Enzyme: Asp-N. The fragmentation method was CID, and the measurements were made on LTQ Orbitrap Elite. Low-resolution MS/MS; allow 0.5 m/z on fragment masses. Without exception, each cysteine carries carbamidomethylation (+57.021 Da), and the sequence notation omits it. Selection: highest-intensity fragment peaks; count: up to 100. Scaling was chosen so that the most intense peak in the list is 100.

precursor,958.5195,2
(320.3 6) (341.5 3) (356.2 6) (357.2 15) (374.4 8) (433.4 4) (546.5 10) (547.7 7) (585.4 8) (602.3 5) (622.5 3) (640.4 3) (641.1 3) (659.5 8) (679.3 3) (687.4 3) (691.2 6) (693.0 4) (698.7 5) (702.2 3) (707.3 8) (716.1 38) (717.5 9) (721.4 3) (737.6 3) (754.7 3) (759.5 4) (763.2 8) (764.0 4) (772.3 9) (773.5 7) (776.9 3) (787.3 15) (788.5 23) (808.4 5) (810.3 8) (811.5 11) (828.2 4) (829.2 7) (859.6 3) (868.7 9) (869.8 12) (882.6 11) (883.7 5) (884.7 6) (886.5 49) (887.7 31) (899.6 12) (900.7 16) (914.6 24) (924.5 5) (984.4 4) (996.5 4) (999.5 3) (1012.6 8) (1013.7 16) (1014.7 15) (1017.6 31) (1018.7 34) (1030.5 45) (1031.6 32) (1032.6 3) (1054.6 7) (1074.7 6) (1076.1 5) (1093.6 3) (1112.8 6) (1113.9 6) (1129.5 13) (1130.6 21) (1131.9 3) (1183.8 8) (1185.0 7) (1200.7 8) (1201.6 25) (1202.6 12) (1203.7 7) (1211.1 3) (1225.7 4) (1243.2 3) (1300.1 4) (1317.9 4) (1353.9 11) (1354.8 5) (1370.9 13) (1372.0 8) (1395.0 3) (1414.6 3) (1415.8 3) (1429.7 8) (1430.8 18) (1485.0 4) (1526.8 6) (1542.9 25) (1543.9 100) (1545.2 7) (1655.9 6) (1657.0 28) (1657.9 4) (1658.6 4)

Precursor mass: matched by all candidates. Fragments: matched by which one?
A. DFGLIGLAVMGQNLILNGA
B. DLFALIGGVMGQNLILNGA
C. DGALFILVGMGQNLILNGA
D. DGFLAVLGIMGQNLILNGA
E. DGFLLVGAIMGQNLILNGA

Option A: DFGLIGLAVMGQNLILNGA. Number of matched b and y ions: 18 for A, 13 for B, 13 for C, 15 for D and 16 for E.

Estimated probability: 99%
Matched peaks:
320.3,b3
356.2,y4-H2O
357.2,y4-NH3
374.4,y4
546.5,b5
585.4,b6-H2O
716.1,b7
759.5,a8
787.3,b8
868.7,b9-H2O
886.5,b9
899.6,y9
999.5,b10-H2O
1017.6,b10
1030.5,y10
1031.6,y10 iso1
1129.5,y11
1200.7,y12
1370.9,y14
1372.0,y14 iso1
1429.7,b14
1542.9,b15
1655.9,b16